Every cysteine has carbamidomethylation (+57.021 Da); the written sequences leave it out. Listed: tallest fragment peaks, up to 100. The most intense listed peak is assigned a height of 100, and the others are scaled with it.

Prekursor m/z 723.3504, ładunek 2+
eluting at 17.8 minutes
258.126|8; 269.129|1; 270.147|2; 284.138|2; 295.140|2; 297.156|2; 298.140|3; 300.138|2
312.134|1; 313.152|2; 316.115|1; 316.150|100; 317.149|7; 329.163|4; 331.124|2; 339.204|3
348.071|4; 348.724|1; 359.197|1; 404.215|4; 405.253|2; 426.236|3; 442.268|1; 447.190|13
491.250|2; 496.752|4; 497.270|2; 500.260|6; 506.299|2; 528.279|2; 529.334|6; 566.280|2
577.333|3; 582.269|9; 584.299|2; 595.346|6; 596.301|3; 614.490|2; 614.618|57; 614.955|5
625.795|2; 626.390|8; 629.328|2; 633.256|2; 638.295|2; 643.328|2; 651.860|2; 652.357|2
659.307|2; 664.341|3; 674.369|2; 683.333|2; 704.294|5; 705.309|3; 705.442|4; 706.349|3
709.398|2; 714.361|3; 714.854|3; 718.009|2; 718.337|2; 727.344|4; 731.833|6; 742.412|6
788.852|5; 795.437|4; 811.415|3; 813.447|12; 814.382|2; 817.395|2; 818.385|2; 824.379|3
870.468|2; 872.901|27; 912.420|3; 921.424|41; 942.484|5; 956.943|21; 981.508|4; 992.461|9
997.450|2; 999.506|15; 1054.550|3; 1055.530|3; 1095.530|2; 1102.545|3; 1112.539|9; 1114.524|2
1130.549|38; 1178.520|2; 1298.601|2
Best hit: TSKSPQLAGEMPAE [0.99]
Monoisotopic mass: 1444.6868 Da
Matched intensity: 41%
Cleavages seen: 7 of 13
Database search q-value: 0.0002
Source protein: Phosphoribosyl transferase domain protein (MXAN_1075, Q1DDD8)
Species: Myxococcus xanthus
Precursor neutral mass: 1444.686 Da
Peptide ends: one end was not made by the enzyme
Stretches of unproven order: T1-S4, P5-Q6, P12-E14
Peak labels:
ion	m/z
SPQ-H2O internal	295.140
y3-H2O	298.140
MPA internal	300.138
SPQ internal	313.152
y3	316.150
PQL internal	339.204
b4	404.215
SPQL internal	426.236
y4	447.190
b10-H2O++	491.250
b10++	500.260
PQLAGE internal	596.301
b6	629.328
y6	633.256
y7	704.294
b7	742.412
b8-H2O	795.437
b8	813.447
b9	870.468
b10-H2O	981.508
b10	999.506
b11-H2O	1112.539
b11	1130.549

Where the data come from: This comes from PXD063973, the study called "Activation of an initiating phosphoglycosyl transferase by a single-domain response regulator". The biological source of the sample is Myxococcus xanthus DK 1622. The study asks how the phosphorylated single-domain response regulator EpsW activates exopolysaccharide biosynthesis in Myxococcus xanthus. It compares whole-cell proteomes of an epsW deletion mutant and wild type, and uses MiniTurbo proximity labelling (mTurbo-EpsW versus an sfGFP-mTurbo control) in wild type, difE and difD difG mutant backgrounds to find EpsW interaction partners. Sample conditions: strain: DK1622 background; material: cells. Digestion was done with trypsin. Instrument: Orbitrap Exploris 480, HCD.